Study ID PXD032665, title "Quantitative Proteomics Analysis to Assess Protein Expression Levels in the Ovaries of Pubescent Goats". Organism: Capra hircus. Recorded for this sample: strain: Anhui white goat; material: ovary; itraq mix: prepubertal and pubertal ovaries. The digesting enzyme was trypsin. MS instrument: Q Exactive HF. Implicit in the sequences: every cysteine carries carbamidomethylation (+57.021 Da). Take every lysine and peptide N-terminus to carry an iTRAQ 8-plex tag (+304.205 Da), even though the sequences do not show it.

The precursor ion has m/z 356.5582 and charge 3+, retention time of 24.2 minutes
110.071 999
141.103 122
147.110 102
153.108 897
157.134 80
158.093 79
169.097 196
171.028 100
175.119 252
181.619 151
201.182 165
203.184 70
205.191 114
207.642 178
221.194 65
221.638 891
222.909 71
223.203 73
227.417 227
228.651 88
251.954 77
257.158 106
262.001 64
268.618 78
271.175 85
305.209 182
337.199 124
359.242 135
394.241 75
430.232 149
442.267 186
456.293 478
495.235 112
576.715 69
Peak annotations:
175.12	y1
359.24	y3
456.29	y4
228.65	y4++
442.27	b1
221.64	b1++
257.16	b2++
158.09	y1-NH3
271.18	y2-NH3
141.10	internal PA-CO
169.10	internal PA
110.07	H immonium
Call: HAVPALR
Conf.: 95%
Modifications: only the fixed ones
Chemical formula: C41[13C]7H82N15[15N]O11
Precursor mass error: -2.5 ppm
Bond coverage: 5 of 6
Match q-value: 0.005
Stretches of unproven order: A5-L6